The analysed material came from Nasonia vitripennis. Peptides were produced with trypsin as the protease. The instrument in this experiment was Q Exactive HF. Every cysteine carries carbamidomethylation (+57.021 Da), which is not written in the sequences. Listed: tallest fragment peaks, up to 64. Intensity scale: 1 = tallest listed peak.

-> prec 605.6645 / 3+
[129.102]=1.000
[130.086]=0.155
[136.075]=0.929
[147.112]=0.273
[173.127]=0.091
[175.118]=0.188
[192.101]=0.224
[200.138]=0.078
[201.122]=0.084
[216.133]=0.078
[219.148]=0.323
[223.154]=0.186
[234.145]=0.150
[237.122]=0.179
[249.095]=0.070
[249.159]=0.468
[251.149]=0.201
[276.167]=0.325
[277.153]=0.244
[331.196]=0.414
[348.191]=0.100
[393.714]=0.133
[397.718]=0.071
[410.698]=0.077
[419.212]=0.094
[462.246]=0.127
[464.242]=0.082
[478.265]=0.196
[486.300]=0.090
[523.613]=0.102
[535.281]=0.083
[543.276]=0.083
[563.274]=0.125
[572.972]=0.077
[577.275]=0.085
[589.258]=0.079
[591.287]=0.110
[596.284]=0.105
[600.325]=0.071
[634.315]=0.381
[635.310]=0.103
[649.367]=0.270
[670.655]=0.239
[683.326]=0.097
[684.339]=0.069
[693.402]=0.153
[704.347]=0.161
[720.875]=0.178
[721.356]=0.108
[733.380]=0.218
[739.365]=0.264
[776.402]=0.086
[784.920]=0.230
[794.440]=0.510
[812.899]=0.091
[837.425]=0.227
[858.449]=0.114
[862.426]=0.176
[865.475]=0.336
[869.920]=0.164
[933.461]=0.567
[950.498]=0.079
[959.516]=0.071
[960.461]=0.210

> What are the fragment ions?
147.112 [y_1 +K], 234.145 [y_2 +S], 331.196 [y_3 +P], 478.265 [y_4 +F], 693.402 [y_6 +SK], 794.440 [y_7 +T], 397.718 [y_7^2+], 865.475 [y_8 +A], 720.875 [y_13^2+], 784.920 [y_14^2+ +K], 523.613 [y_14^3+], 858.449 [y_15^2+ +F], 837.425 [b_7], 419.212 [b_7^2+], 950.498 [b_8 +L], 129.102 [y_1-H2O], 130.086 [y_1-NH3], 216.133 [y_2-H2O], 776.402 [y_14-NH3^2+], 410.698 [b_7-NH3^2+], 219.148 [a_2], 136.075 [imm Y]

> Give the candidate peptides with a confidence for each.
VFKGQYNLATSKFPSK, almost certain
Probably co-isolated: YLAEVATGETR/2 at m/z 605.31, with 175.118 [y_1], 276.167 [y_2], 277.153 [b_2], 348.191 [b_3], 563.274 [y_5], 634.315 [y_6], 733.380 [y_7], 862.426 [y_8], 933.461 [y_9]